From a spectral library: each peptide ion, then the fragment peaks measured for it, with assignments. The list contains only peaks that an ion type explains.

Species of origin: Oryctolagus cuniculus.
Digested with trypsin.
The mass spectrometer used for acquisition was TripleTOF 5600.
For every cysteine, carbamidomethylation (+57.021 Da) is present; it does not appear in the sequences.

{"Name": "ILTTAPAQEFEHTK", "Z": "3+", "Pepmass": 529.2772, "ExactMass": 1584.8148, "mz_values": [101.072,110.072,120.082,129.102,130.087,141.103,147.113,169.095,199.182,227.178,248.158,249.097,267.110,297.154,367.211,385.222,661.320,790.378,901.394,918.429,989.462,1068.510,1086.516], "intensity_values": [24,51,29,47,33,27,21,38,55,35,29,27,32,29,41,61,52,50,32,27,54,30,100], "assignment": ["Imm-Q","Imm-H","Imm-F","y_1-H2O","y_1-NH3","internal AP-CO","y_1","internal AP","a_2","b_2","y_2","internal EH-H2O","internal EH","internal PAQ","y_3-H2O","y_3","y_5","y_6","y_7-NH3","y_7","y_8","y_9-H2O","y_9"]}
Assignment confidence: confident